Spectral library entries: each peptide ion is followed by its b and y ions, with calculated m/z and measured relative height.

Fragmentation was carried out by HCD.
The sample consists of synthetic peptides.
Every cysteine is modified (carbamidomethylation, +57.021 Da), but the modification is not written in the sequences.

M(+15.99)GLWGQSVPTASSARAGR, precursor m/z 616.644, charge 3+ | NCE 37
(175.119; 11) y1
(205.064; 52) b2
(232.140; 2) y2
(303.178; 4) y3
(318.148; 65) b3
(388.212; 1) y8++
(438.736; 3) y9++
(487.262; 79) y10++
(504.228; 3) b4
(536.797; 17) y11++
(561.249; 2) b5
(580.313; 30) y12++
(617.348; 6) y6
(644.342; 17) y13++
(672.853; 100) y14++
(704.380; 4) y7
(765.892; 82) y15++
(775.417; 4) y8
(822.434; 5) y16++
(850.945; 7) y17++
(876.465; 4) y9
(973.517; 35) y10
(1072.586; 2) y11
(1159.618; 3) y12

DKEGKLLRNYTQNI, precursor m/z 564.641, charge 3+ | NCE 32
(132.102; 32) y1
(244.129; 16) b2
(246.145; 28) y2
(336.190; 2) b6++
(373.172; 16) b3
(430.193; 3) b4
(470.782; 4) b8++
(527.804; 6) b9++
(558.288; 10) b5
(609.336; 22) b10++
(659.859; 67) b11++
(671.372; 6) b6
(723.889; 100) b12++
(724.896; 19) y12++
(780.910; 73) b13++
(784.456; 3) b7
(940.557; 2) b8
(1054.600; 1) b9
(1217.664; 1) b10

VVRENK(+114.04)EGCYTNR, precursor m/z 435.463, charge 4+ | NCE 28
(175.119; 9) y1
(195.608; 3) y3++
(199.144; 7) b2
(277.140; 4) y4++
(289.162; 38) y2
(299.669; 1) b5++
(323.842; 1) b7+++
(342.849; 2) b8+++
(355.245; 3) b3
(357.155; 4) y5++
(390.210; 100) y3
(396.193; 1) b9+++
(420.738; 5) b6++
(484.288; 2) b4
(485.259; 8) b7++
(513.770; 4) b8++
(514.236; 11) y11+++
(547.258; 29) y12+++
(553.273; 57) y4
(571.256; 5) y8++
(593.785; 8) b9++
(598.331; 9) b5
(675.317; 1) b10++
(713.304; 9) y5
(770.325; 24) y6
(840.469; 2) b6
(899.368; 5) y7
(969.511; 2) b7
(1026.533; 1) b8

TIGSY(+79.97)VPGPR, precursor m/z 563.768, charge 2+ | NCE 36
(175.119; 7) y1
(215.139; 11) b2
(272.172; 4) y2
(329.193; 3) y3
(426.246; 32) y4
(525.314; 6) y5
(768.344; 8) y6
(855.376; 9) y7
(912.398; 100) y8

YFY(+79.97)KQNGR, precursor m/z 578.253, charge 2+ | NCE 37
(175.119; 36) y1
(232.140; 15) y2
(301.672; 7) y5++
(311.139; 23) b2
(346.183; 32) y3
(423.187; 51) y6++
(474.242; 57) y4
(496.721; 63) y7++
(554.169; 14) b3
(602.337; 76) y5
(682.264; 3) b4
(810.322; 5) b5
(845.367; 100) y6
(992.435; 34) y7

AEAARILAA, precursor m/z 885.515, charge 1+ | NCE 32
(201.087; 14) b2
(272.124; 30) b3
(343.161; 24) b4
(499.262; 65) b5
(543.361; 10) y5
(612.346; 14) b6
(614.398; 9) y6
(685.436; 100) y7
(725.430; 20) b7
(796.468; 36) b8
(814.478; 84) y8

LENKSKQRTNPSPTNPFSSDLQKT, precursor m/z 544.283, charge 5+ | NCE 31
(120.066; 26) y1
(243.134; 12) b2
(248.160; 21) y2
(357.177; 5) b3
(376.219; 9) y3
(389.701; 2) y7++
(400.555; 3) b10+++
(432.905; 8) b11+++
(461.916; 43) b12+++
(485.272; 7) b4
(489.303; 12) y4
(494.267; 13) b13+++
(511.761; 22) y9++
(527.950; 23) b14+++
(565.964; 68) b15+++
(572.304; 4) b5
(598.315; 4) b16+++
(600.328; 26) b10++
(604.330; 13) y5
(647.338; 3) b17+++
(648.855; 3) b11++
(667.833; 4) y12++
(691.362; 24) y6
(692.371; 100) b12++
(740.897; 3) b13++
(778.394; 90) y7
(791.421; 44) b14++
(848.442; 41) b15++
(925.463; 7) y8
(1022.515; 3) y9

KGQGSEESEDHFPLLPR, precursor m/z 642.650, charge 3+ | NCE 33
(175.119; 13) y1
(186.124; 6) b2
(272.172; 11) y2
(298.200; 4) y5++
(385.256; 4) y3
(440.264; 2) y7++
(497.777; 3) y8++
(498.340; 5) y4
(587.278; 2) b6
(592.744; 28) b11++
(595.393; 100) y5
(605.814; 2) y10++
(666.279; 6) b12++
(742.461; 20) y6
(778.373; 3) y13++
(806.884; 8) y14++
(879.520; 5) y7
(899.424; 8) y16++
(932.396; 4) b9
(994.547; 3) y8
(1047.422; 32) b10
(1184.481; 4) b11

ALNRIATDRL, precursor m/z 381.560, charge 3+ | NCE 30
(132.102; 6) y1
(185.128; 9) b2
(228.140; 4) b4++
(288.203; 12) y2
(403.230; 3) y3
(422.754; 3) y7++
(455.272; 10) b4
(479.775; 100) y8++
(504.278; 11) y4
(536.317; 38) y9++
(568.357; 2) b5
(575.315; 15) y5
(688.399; 4) y6

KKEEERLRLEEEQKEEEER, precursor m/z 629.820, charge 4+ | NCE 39
(129.102; 100) b2++
(175.119; 53) y1
(257.197; 3) b2
(304.162; 40) y2
(410.196; 7) y6++
(433.204; 14) y3
(562.247; 40) y4
(652.345; 5) b15+++
(656.373; 7) b10++
(667.999; 9) y15+++
(691.289; 56) y5
(711.014; 5) y16+++
(720.894; 14) b11++
(754.028; 19) y17+++
(785.415; 42) b12++
(796.726; 25) y18+++
(819.384; 17) y6
(849.444; 31) b13++
(858.924; 7) y13++
(913.492; 8) b14++

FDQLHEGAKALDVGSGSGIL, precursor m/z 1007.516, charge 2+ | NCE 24
(245.186; 4) y2
(391.161; 18) b3
(446.261; 4) y5
(504.245; 7) b4
(533.293; 7) y6
(590.314; 25) y7
(641.304; 18) b5
(689.383; 18) y8
(712.862; 4) b13++
(755.897; 4) y16++
(770.347; 18) b6
(784.889; 7) b15++
(804.410; 11) y9
(813.400; 14) b16++
(856.916; 18) b17++
(885.426; 50) b18++
(898.405; 14) b8
(917.494; 7) y10
(933.981; 11) y19++
(941.968; 100) b19++
(1026.500; 7) b9
(1097.537; 7) b10
(1210.621; 14) b11
(1244.684; 14) y14
(1325.648; 18) b12
(1373.727; 11) y15
(1424.717; 21) b13
(1510.786; 7) y16

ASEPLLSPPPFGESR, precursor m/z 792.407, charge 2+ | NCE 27
(262.151; 2) y2
(288.119; 1) b3
(385.172; 3) b4
(443.725; 7) y8++
(448.215; 1) y4
(498.256; 8) b5
(611.340; 11) b6
(648.851; 35) y12++
(692.336; 2) y6
(698.372; 15) b7
(713.372; 1) y13++
(789.389; 8) y7
(886.442; 100) y8
(973.474; 61) y9
(1086.558; 15) y10
(1199.642; 2) y11
(1296.695; 5) y12

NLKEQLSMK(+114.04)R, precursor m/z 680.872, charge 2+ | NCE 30
(175.119; 13) y1
(228.134; 15) b2
(356.229; 8) b3
(417.257; 9) y2
(485.272; 21) b4
(567.308; 100) y8++
(613.330; 8) b5
(623.850; 22) y9++
(635.329; 49) y4
(726.414; 7) b6
(748.413; 25) y5
(876.472; 59) y6
(1005.515; 93) y7
(1133.609; 33) y8

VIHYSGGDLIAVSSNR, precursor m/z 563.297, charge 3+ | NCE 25
(175.119; 2) y1
(281.651; 5) y5++
(289.162; 2) y2
(317.169; 3) y6++
(350.219; 2) b3
(373.711; 4) y7++
(376.194; 15) y3
(415.196; 6) b8++
(463.226; 69) y4
(471.738; 20) b9++
(513.282; 2) b4
(528.280; 19) b10++
(562.294; 60) y5
(563.798; 17) b11++
(600.314; 2) b5
(613.332; 1) b12++
(633.331; 100) y6
(656.848; 1) b13++
(657.336; 1) b6
(746.416; 10) y7
(829.384; 33) b8
(942.468; 88) b9
(1055.552; 14) b10
(1126.589; 13) b11